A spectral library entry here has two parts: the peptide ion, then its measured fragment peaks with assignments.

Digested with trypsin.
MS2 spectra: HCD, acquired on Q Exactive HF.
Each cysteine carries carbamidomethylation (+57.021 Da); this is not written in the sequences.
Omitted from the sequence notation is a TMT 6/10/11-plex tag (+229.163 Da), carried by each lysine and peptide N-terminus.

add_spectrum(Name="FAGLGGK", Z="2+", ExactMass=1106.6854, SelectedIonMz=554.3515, Mz=[100.104, 110.072, 120.081, 159.092, 173.150, 175.119, 176.160, 186.153, 188.160, 229.167, 230.170, 248.181, 301.207, 331.218, 333.190, 349.244, 376.276, 377.239, 420.281, 433.298, 448.276, 475.345, 475.789, 490.319, 503.296, 505.297, 548.356, 560.288, 574.333, 590.386, 603.403, 618.381, 660.425, 675.403, 731.462, 750.433, 878.530, 949.568, 950.565, 953.576], i=[21, 26, 29, 22, 65, 43, 73, 74, 84, 50, 999, 30, 22, 33, 22, 170, 135, 244, 64, 73, 134, 27, 29, 168, 20, 166, 20, 43, 20, 63, 46, 77, 102, 32, 98, 26, 30, 39, 144, 82], ion=["", "", "immonium F", "", "", "", "", "", "", "", "whole tag", "", "", "", "", "a1", "y1", "b1", "a2", "y2", "b2", "", "", "y3", "", "b3", "", "", "", "a4", "y4", "b4", "y5", "b5", "y6", "", "", "", "", ""])
Confidence: 99%

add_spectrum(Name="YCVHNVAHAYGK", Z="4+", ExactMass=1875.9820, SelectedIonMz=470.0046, Mz=[110.072, 120.081, 136.076, 173.150, 175.119, 176.160, 181.109, 187.090, 188.160, 207.113, 209.104, 230.170, 248.181, 315.260, 343.254, 376.276, 381.202, 393.234, 395.199, 410.260, 430.287, 433.298, 438.223, 447.313, 452.221, 457.298, 459.277, 487.758, 501.755, 506.318, 525.270, 537.274, 553.265, 570.382, 596.361, 624.337, 652.333, 667.398, 781.480, 783.492], i=[999, 50, 378, 61, 127, 52, 44, 111, 55, 83, 62, 957, 229, 130, 162, 276, 145, 70, 224, 53, 87, 502, 42, 50, 474, 53, 47, 91, 153, 55, 49, 75, 155, 88, 364, 48, 112, 57, 77, 94], ion=["immonium H", "", "immonium Y", "", "", "", "int AH-CO", "", "", "", "int AH", "whole tag", "", "", "", "y1", "", "b1", "b4^2+", "", "", "y2", "", "", "b5^2+", "", "", "", "b6^2+", "", "a2", "b7^2+", "b2", "", "y3", "a3", "b3", "y4", "", ""])
Confidence: 99%

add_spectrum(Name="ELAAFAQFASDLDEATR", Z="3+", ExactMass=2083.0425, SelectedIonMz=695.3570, Mz=[101.072, 103.055, 120.081, 158.093, 173.056, 175.119, 183.150, 191.118, 200.103, 219.113, 230.129, 230.171, 231.113, 244.093, 248.181, 263.139, 276.167, 331.218, 347.172, 347.204, 359.213, 376.276, 381.224, 444.302, 472.298, 476.247, 543.335, 544.295, 591.274, 614.372, 657.378, 704.358, 733.445, 761.440, 785.436, 786.439, 832.477, 906.417, 960.536, 977.454], i=[30, 63, 999, 34, 25, 85, 29, 102, 96, 55, 23, 128, 33, 25, 26, 167, 36, 28, 24, 61, 83, 73, 37, 24, 102, 103, 229, 26, 47, 532, 23, 49, 29, 165, 28, 33, 46, 47, 47, 24], ion=["immonium Q", "", "immonium F", "y1-NH3", "", "y1", "", "int AF-CO", "int AQ", "int AF", "", "whole tag", "", "", "", "", "y2", "a1", "int FAQ", "y3", "b1", "", "", "a2", "b2", "y4", "b3", "", "y5", "b4", "", "y6", "a5", "b5", "", "", "b6", "y8", "b7", "y9"])
Confidence: 99%

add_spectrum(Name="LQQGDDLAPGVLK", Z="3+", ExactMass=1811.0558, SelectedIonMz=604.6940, Mz=[101.071, 106.050, 115.087, 120.081, 136.076, 155.082, 175.119, 188.160, 195.113, 199.072, 212.140, 216.098, 217.082, 226.119, 226.155, 230.170, 234.109, 240.098, 248.181, 254.150, 315.259, 323.172, 343.255, 349.244, 354.177, 371.755, 376.276, 377.239, 431.245, 471.313, 478.287, 489.360, 506.282, 588.429, 599.372, 625.355, 645.450, 653.350, 742.503, 886.447], i=[79, 66, 72, 266, 95, 706, 120, 67, 93, 131, 97, 490, 314, 236, 98, 940, 79, 79, 158, 301, 70, 127, 155, 83, 77, 144, 999, 201, 97, 230, 151, 690, 714, 159, 99, 253, 302, 872, 158, 380], ion=["immonium Q", "", "", "", "", "", "", "", "", "", "", "", "", "int APG", "", "whole tag", "", "", "", "int PGV", "a1", "", "b1", "", "", "y5^2+", "y1", "", "", "b2", "", "y2", "", "y3", "b3", "", "y4", "", "y5", "b6"])
Confidence: 99%

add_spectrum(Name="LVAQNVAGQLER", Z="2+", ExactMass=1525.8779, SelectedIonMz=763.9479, Mz=[120.081, 136.076, 158.093, 173.150, 175.119, 176.160, 184.097, 186.153, 188.160, 229.167, 230.114, 230.170, 247.129, 248.181, 273.213, 301.207, 315.260, 329.736, 343.254, 346.197, 376.276, 414.328, 435.284, 435.786, 442.323, 494.821, 495.323, 508.819, 509.320, 513.360, 576.354, 576.854, 590.851, 641.419, 658.466, 755.463, 854.531, 1085.570, 1184.641, 1369.760], i=[39, 48, 39, 49, 197, 59, 64, 60, 89, 47, 38, 999, 90, 36, 43, 53, 171, 42, 308, 31, 43, 49, 94, 112, 160, 110, 183, 62, 126, 80, 42, 178, 77, 55, 33, 68, 36, 52, 36, 34], ion=["", "", "y1-NH3", "", "y1", "", "", "", "", "", "", "whole tag", "", "", "", "", "a1", "", "b1", "", "", "a2", "", "", "b2", "", "", "", "", "b3", "", "", "", "b4", "", "b5", "b6", "y10", "y11", ""])
Confidence: 99%

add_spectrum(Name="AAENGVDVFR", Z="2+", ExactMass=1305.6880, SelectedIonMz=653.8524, Mz=[110.072, 112.087, 115.087, 116.071, 120.081, 136.076, 158.093, 173.150, 175.119, 176.160, 186.153, 188.160, 190.098, 219.150, 229.167, 230.171, 248.181, 273.213, 301.208, 301.244, 305.161, 315.260, 317.202, 322.188, 329.239, 343.254, 344.249, 372.245, 376.276, 383.162, 386.260, 421.256, 459.241, 460.317, 501.288, 506.322, 615.330, 672.352, 848.508, 886.448], i=[44, 30, 25, 36, 125, 39, 106, 67, 355, 61, 82, 115, 67, 36, 32, 999, 198, 119, 150, 116, 58, 31, 34, 27, 132, 61, 32, 117, 104, 76, 49, 253, 85, 25, 66, 41, 52, 66, 27, 150], ion=["", "immonium R-NH3", "", "", "immonium F", "", "y1-NH3", "", "y1", "", "", "", "", "", "", "whole tag", "", "a1", "b1", "", "y2-NH3", "", "", "y2", "", "", "a2", "b2", "", "", "", "y3", "", "", "b3", "", "b4", "b5", "", "b7"])
Confidence: 99%